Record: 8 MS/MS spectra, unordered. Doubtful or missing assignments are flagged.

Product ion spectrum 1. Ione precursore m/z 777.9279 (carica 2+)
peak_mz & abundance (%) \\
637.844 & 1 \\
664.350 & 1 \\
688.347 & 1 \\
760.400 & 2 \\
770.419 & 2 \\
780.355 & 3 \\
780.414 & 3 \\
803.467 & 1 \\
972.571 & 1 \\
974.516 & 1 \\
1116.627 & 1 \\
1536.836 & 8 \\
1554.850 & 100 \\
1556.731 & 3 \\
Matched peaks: 972.571 = y8 | 1116.627 = y10 | 664.350 = b7-H2O | 1554.850 = parent
Best hit: THTVGSVAK(lac)VEQVK
Certainty: long shot
Next best: THTVGSVAKVEQVK(lac), long shot
The site of the modification is ambiguous.

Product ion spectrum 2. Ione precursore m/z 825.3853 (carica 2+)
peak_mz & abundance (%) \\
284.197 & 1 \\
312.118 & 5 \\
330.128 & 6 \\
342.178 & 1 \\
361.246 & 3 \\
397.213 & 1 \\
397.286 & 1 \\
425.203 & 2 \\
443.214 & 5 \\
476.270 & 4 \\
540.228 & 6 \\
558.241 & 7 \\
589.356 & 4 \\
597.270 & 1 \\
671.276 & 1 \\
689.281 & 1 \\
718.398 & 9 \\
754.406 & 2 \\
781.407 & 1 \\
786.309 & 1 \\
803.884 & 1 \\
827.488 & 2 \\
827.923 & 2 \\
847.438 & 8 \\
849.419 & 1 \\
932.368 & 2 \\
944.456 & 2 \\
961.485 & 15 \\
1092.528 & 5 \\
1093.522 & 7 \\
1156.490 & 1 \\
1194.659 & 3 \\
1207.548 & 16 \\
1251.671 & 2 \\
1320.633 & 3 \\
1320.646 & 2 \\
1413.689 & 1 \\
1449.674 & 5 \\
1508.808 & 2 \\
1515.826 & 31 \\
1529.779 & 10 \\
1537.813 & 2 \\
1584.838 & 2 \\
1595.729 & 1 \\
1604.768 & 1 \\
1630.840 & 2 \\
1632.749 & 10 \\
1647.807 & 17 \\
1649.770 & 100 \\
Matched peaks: 361.246 = y2 | 476.270 = y3 | 589.356 = y4 | 718.398 = y5 | 847.438 = y6 | 961.485 = y7 | 1092.528 = y8 | 1207.548 = y9 | 1320.633 = y10 | 1449.674 = y11 | 330.128 = b3 | 443.214 = b4 | 558.241 = b5 | 689.281 = b6 | 932.368 = b8 | 944.456 = y7-NH3 | 312.118 = b3-H2O | 425.203 = b4-H2O | 540.228 = b5-H2O | 671.276 = b6-H2O | 1156.490 = b10-H2O
Best hit: EAELDMNEELDK(hib)K
Certainty: very likely
Next best: none found
Calculated mass: 1648.7502 Da; Precursor mass error: +3.6 ppm; Backbone bonds with an ion: 10 of 12; Source protein: Platelet-activating factor acetylhydrolase IB subunit beta (Pafah1b1, P63005); Protein's organism: Mus musculus

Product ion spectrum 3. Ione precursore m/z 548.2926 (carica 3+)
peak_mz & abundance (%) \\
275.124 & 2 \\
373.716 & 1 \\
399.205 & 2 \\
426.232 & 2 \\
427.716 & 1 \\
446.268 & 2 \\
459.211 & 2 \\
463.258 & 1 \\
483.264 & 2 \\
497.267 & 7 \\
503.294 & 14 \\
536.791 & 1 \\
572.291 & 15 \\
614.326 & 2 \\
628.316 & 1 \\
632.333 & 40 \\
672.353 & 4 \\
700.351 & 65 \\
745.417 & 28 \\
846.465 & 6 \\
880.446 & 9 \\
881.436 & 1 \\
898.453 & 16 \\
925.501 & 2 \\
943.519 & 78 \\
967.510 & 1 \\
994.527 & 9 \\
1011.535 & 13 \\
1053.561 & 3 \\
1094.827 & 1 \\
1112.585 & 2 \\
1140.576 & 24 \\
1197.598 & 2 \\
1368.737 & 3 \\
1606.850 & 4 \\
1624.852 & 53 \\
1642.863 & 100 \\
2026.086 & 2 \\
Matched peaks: 446.268 = y3 | 503.294 = y4 | 632.333 = y5 | 745.417 = y6 | 846.465 = y7 | 943.519 = y8 | 1368.737 = y12 | 275.124 = b2 | 459.211 = b4 | 572.291 = b5 | 700.351 = b6 | 399.205 = b7^2 | 898.453 = b8 | 1011.535 = b9 | 1140.576 = b10 | 1197.598 = b11 | 614.326 = y5-H2O | 925.501 = y8-H2O | 463.258 = y8-H2O^2 | 1053.561 = y9-H2O | 880.446 = b8-H2O | 497.267 = b9-H2O^2 | 672.353 = a6 | 1112.585 = a10 | 1642.863 = parent | 426.232 = PSIQ internal
Best hit: HHPSIQPTLEGGK(hib)R
Certainty: very likely
Next best: none found
Calculated mass: 1641.8587 Da; Precursor mass error: -1.7 ppm; Backbone bonds with an ion: 9 of 13; Source protein: Electron transfer flavoprotein-ubiquinone oxidoreductase, mitochondrial (Etfdh, Q921G7); Protein's organism: Mus musculus

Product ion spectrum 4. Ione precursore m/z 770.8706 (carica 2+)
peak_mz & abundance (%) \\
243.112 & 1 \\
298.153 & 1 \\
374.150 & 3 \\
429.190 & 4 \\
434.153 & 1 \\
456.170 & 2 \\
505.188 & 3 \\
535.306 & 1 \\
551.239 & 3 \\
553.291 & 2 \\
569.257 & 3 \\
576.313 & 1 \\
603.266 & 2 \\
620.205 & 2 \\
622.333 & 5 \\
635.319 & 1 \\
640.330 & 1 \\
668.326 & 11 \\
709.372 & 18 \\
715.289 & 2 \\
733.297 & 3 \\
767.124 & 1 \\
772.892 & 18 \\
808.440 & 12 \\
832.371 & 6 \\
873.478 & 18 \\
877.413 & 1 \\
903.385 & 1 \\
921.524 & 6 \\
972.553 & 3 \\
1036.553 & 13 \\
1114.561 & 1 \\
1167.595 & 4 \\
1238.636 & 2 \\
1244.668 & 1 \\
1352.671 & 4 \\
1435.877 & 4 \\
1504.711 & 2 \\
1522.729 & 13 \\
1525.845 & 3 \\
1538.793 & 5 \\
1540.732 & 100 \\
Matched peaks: 535.306 = y4 | 622.333 = y5 | 709.372 = y6 | 808.440 = y7 | 921.524 = y8 | 1036.553 = y9 | 1167.595 = y10 | 1238.636 = y11 | 1352.671 = y13 | 374.150 = b5 | 505.188 = b6 | 620.205 = b7 | 733.297 = b8 | 832.371 = b9 | 668.326 = y13-NH3^2 | 715.289 = b8-H2O | 1540.732 = parent
Best hit: GMGGAMDLVSSSK(lac)TK
Certainty: likely
Next best: none found

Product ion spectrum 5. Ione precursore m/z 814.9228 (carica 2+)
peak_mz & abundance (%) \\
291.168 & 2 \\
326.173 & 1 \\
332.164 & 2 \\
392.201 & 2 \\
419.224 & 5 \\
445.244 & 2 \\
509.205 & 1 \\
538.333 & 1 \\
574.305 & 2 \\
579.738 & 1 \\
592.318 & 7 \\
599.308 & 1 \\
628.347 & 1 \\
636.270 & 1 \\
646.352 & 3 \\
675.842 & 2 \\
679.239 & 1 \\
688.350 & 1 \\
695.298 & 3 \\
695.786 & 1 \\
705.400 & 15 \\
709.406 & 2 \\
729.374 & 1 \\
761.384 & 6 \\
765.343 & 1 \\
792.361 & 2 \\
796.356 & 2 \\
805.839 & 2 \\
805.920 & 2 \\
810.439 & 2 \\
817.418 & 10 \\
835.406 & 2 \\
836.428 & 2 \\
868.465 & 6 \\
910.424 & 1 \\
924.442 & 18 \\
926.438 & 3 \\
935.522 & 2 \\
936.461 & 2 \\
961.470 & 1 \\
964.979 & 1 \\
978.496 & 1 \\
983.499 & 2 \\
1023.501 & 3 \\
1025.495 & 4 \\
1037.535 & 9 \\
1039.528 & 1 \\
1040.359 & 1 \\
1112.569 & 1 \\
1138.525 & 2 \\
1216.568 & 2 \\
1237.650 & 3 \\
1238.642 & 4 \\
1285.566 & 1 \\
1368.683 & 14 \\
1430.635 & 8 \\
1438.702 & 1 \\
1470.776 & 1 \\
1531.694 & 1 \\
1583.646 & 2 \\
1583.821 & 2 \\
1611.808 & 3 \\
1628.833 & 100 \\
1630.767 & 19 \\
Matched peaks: 291.168 = y3 | 419.224 = y4 | 646.352 = y6 | 761.384 = y7 | 924.442 = y8 | 1037.535 = y9 | 1237.650 = y10 | 1368.683 = y11 | 392.201 = b3 | 592.318 = b4 | 705.400 = b5 | 868.465 = b6 | 983.499 = b7 | 628.347 = y6-H2O | 675.842 = y11-H2O^2 | 574.305 = b4-H2O | 805.920 = parent-H2O^2 | 1628.833 = parent
Best hit: FLMK(lac)IYDQVQSGK
Certainty: likely
Next best: none found

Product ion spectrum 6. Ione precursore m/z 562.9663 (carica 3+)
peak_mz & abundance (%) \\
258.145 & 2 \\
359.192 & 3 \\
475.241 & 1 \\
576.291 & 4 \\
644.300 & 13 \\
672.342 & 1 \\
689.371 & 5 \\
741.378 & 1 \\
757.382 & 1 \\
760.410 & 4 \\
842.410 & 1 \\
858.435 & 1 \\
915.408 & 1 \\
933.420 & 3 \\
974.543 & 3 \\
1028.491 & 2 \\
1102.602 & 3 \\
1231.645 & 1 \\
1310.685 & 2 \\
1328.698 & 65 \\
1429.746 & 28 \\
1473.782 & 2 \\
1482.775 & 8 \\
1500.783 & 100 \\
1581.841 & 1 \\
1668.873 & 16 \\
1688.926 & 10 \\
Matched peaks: 475.241 = y3 | 576.291 = y4 | 689.371 = y5 | 760.410 = y6 | 974.543 = y7 | 1102.602 = y8 | 1231.645 = y9 | 1328.698 = y10 | 1429.746 = y11 | 1500.783 = y12 | 258.145 = b3 | 359.192 = b4 | 672.342 = y5-NH3 | 1310.685 = y10-H2O | 1482.775 = y12-H2O | 1581.841 = y13-H2O
Best hit: SVATPEQK(hib)ALTYHR
Certainty: very likely
Next best: none found
Calculated mass: 1685.8737 Da; Precursor mass error: +2.0 ppm; Backbone bonds with an ion: 10 of 13; Source protein: Glutathione hydrolase 1 proenzyme (Ggt1, Q60928); Protein's organism: Mus musculus

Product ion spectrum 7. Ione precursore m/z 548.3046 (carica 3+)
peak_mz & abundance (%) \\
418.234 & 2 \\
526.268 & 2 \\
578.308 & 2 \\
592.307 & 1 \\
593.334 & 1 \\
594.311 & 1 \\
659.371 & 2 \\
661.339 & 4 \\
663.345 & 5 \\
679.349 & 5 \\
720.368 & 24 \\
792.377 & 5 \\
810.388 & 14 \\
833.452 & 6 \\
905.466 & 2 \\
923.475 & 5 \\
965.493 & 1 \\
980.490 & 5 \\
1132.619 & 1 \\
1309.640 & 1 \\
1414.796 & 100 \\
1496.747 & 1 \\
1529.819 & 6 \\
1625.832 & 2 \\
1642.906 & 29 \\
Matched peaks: 593.334 = y4 | 1132.619 = y9 | 659.371 = y11^2 | 1414.796 = y12 | 1529.819 = y13 | 720.368 = b7-NH3 | 1642.906 = parent
Best hit: LDPGKPESILK(but)M(ox)TK
Certainty: long shot
Next best: LDPGKPESILKM(ox)TK(but), long shot
The site of the modification is ambiguous.

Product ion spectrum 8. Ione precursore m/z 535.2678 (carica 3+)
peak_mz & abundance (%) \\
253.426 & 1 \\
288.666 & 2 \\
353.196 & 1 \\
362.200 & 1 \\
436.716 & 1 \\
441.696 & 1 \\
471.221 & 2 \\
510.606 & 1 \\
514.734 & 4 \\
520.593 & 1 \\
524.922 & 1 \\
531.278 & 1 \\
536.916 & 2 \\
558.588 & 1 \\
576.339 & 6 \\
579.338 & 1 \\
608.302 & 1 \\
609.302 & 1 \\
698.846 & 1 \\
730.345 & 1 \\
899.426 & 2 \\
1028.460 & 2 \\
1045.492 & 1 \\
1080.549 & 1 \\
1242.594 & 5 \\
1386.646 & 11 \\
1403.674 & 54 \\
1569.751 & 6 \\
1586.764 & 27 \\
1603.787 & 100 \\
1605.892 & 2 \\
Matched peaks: 362.200 = y3 | 576.339 = y4 | 353.196 = y5^2 | 1080.549 = y9 | 609.302 = y10^2 | 1403.674 = y11 | 899.426 = b8 | 1028.460 = b9 | 514.734 = b9^2 | 1242.594 = b10 | 1386.646 = y11-NH3 | 441.696 = b8-NH3^2 | 1603.787 = parent
Best hit: SLWHFGGNEK(hib)SQK
Certainty: very likely
Next best: none found
Calculated mass: 1602.7791 Da; Precursor mass error: +1.6 ppm; Backbone bonds with an ion: 6 of 12; Source protein: Glycine N-acyltransferase-like protein Keg1 (Keg1, Q9DCY0); Protein's organism: Mus musculus; Specificity: one end was not made by the enzyme

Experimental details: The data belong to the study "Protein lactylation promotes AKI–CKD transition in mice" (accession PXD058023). Biological source: Mus musculus. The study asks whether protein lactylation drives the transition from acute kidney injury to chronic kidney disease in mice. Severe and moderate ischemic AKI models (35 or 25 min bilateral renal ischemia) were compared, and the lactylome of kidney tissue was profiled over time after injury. Cleavage enzyme: trypsin. The instrument used was timsTOF Pro. Note that fragments of known charge are reported as if singly charged.